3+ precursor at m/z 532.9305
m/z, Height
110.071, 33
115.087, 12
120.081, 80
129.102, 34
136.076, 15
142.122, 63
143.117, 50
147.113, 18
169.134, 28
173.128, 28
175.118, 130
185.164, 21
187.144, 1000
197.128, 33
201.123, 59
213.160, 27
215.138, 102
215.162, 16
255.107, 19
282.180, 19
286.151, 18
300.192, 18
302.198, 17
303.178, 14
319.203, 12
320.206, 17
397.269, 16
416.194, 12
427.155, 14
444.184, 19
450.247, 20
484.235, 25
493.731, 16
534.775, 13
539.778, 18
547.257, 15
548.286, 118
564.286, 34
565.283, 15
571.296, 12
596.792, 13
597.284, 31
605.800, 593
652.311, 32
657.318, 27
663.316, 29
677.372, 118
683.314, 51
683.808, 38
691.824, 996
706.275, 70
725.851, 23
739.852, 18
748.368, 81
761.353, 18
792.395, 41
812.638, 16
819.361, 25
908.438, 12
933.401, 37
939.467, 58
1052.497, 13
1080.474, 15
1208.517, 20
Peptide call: TIGDDRFDLNFQR [99%]
Modifications: none
Monoisotopic mass: 1595.7692 Da
Precursor mass error: +0.3 ppm
Matched intensity: 79%
Backbone bonds with an ion: 12 of 12
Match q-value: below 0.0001
Protein match: Protein-glutamine gamma-glutamyltransferase (tgl, A0ABN3ZEE8)
Identified fragments: 175.118 is y(1); 303.178 is y(2); 450.247 is y(3); 564.286 is y(4); 677.372 is y(5); 792.395 is y(6); 939.467 is y(7); 548.286 is y(8)++; 605.800 is y(9)++; 663.316 is y(10)++; 691.824 is y(11)++; 748.368 is y(12)++; 215.138 is b(2); 286.151 is y(2)-NH3; 547.257 is y(4)-NH3; 539.778 is y(8)-NH3++; 596.792 is y(9)-H2O++; 597.284 is y(9)-NH3++; 683.314 is y(11)-NH3++; 739.852 is y(12)-NH3++; 197.128 is b(2)-H2O; 187.144 is a(2); 444.184 is GDDR internal; 120.081 is imm F

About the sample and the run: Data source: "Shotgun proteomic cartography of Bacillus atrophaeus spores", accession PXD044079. organism=Bacillus atrophaeus ATCC 9372. Sample conditions: strain: ATCC 9372; material: spores; extract: SDS-PAGE single band, trypsin digest. Enzyme: trypsin. Analysis was carried out on Q Exactive HF.